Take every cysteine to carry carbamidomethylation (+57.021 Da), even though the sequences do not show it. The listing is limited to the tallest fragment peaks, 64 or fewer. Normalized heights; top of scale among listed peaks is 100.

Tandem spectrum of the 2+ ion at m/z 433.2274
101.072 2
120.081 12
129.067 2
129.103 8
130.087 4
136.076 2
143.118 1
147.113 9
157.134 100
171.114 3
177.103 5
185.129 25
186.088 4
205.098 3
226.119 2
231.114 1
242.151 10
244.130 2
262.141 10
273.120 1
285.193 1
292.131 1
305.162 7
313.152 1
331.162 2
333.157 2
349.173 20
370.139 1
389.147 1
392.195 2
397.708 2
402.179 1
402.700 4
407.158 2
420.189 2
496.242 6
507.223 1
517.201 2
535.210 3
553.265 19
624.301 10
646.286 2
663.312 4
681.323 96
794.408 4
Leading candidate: ALGAGFSDK, 99%
Modified residues: none | Chemical formula: C38H60N10O13 | Calculated mass: 864.4341 Da | Error: +7.1 ppm | Intensity explained: 92% | Protein match: Trifunctional enzyme subunit beta, mitochondrial (HADHB, P55084) | Position in protein: 120-128 | Species: Homo sapiens | Precursor neutral mass: 864.440 Da | Order taken from the database: none
What each peak is: 101.07 -> int. GA-CO, 120.08 -> Imm-F, 129.07 -> int. GA, 129.10 -> y1-H2O, 130.09 -> y1-NH3, 143.12 -> int. LG-CO, 147.11 -> y1, 157.13 -> a2, 171.11 -> int. LG, 177.10 -> int. GF-CO, 185.13 -> b2, 186.09 -> int. GAG, 205.10 -> int. GF, 242.15 -> b3, 244.13 -> y2-H2O, 262.14 -> y2, 292.13 -> int. GFS, 331.16 -> y3-H2O, 333.16 -> int. GAGF, 349.17 -> y3, 397.71 -> y8²⁺, 407.16 -> int. GFSD, 496.24 -> y4, 553.27 -> y5, 624.30 -> y6, 663.31 -> y7-H2O, 681.32 -> y7, 794.41 -> y8

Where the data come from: The sample was prepared from Homo sapiens. Sample conditions: method: Q Exactive, LC-MS/MS. Note that fragmentation was by HCD.